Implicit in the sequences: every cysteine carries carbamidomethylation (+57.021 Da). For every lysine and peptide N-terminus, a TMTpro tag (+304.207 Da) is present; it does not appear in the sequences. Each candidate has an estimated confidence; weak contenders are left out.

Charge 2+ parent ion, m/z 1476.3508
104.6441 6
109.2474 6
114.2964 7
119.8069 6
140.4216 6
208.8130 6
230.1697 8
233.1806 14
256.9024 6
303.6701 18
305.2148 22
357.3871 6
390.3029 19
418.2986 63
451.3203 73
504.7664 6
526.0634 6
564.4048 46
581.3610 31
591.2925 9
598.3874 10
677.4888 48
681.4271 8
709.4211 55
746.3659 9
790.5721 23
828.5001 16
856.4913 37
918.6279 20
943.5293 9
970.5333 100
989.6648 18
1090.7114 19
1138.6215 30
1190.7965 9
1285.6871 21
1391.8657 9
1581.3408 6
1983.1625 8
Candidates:
- LYQFNPAFFQTTVTAQILLK	99%
Formula: C129[13C]14H221N27[15N]4O35; Theoretical neutral mass: 2950.6817 Da; Explained intensity: 80%; Bond coverage: 15 of 19; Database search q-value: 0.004; Species: Homo sapiens; Neutral mass: 2950.687 Da
Ion assignments:
- 970.53: b5
- 451.32: y1
- 418.30: b1
- 709.42: b3
- 677.49: y3
- 564.40: y2
- 856.49: b4
- 581.36: b2
- 1138.62: b7
- 790.57: y4
- 305.21: tag ion
- 1285.69: b8
- 918.63: y5
- 390.30: a1
- 1090.71: y7
- 989.66: y6
- 1391.87: y10
- 591.29: internal PAFFQ
- 681.43: a3

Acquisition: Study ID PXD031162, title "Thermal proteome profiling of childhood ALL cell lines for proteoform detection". Organism: Homo sapiens. The sample: material: cells; health: childhood B cell precursor acute lymphoblastic leukemia; extract: soluble protein after heat treatment; fraction: 56. enzyme=trypsin. MS2 spectra: HCD, acquired on Q Exactive HF.